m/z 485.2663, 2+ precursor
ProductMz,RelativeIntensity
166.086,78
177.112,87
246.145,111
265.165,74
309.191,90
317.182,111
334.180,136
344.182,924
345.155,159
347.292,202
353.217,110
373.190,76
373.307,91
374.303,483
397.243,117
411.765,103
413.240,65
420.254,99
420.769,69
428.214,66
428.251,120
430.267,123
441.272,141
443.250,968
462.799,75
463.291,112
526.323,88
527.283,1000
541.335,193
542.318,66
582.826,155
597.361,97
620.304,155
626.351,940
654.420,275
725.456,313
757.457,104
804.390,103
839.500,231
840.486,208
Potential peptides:
* GQIEVVPEV (prob. 0.90)
Precursor mass error: +0.2 ppm; Explained intensity: 47%; Bonds covered: 3 of 8; Protein's organism: Homo sapiens; Stretches of unproven order: G1-E4, P7-V9
Interpreted peaks:
527.28 b5
443.25 y4
626.35 b6
344.18 y3
441.27 IEVV internal
542.32 y5
428.21 b4
Probable second peptide in the scan: KLGEILANL (2+, m/z 485.80): y2 246.15, y3 317.18, b4 428.25, y4 430.27, b5 541.34, b6 654.42, b7 725.46, b8 839.50

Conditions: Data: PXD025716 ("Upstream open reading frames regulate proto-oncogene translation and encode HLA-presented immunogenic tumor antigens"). In terms of species, the sample is from Homo sapiens. Recorded for this sample: material: CD34-enriched hematopoietic progenitor cells from mobilized blood; clinical group: benign (no hematological malignancy); extract: HLA class I peptides (W6/32 immunoaffinity); method: nano-LC-MS/MS, Orbitrap Fusion Lumos, CID, positive. The samples were not digested with a protease. The experiment used CID for fragmentation.